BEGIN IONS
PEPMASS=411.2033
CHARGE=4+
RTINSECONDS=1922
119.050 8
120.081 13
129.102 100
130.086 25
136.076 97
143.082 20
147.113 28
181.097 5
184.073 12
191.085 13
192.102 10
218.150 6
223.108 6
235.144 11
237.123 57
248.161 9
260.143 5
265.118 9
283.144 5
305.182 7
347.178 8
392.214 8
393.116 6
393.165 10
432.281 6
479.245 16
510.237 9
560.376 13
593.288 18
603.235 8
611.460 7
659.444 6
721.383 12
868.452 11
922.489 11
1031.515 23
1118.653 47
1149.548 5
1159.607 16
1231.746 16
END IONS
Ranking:
* TYSMKYFKNSSSAK (prob. 0.99)
Mods: none
Molecular formula: C73H112N18O23S
Monoisotopic mass: 1640.7868 Da
Precursor error: -1.7 ppm
Bonds covered: 11 of 13
From protein: Versican core protein (VCAN, P13611)
Taxon: Homo sapiens
Precursor neutral mass: 1640.784 Da
Ions assigned: 120.081 (imm. F), 129.102 (y1-18), 130.086 (y1-17), 136.076 (imm. Y), 147.113 (y1), 218.150 (y2), 237.123 (a2), 260.143 (int. MK), 265.118 (b2), 305.182 (y3), 392.214 (y4), 479.245 (y5), 510.237 (int. YSMK), 593.288 (y6), 721.383 (y7), 868.452 (y8), 1031.515 (y9), 1159.607 (y10)

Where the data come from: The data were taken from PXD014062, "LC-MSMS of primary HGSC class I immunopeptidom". Source species: Homo sapiens. Conditions of this sample: material: ovarian tumor tissue; clinical group: high-grade serous ovarian carcinoma; extract: MHC class I immunoprecipitated peptides (W6/32). The peptides were not produced by a protease digestion step. The spectra were recorded on Q Exactive HF.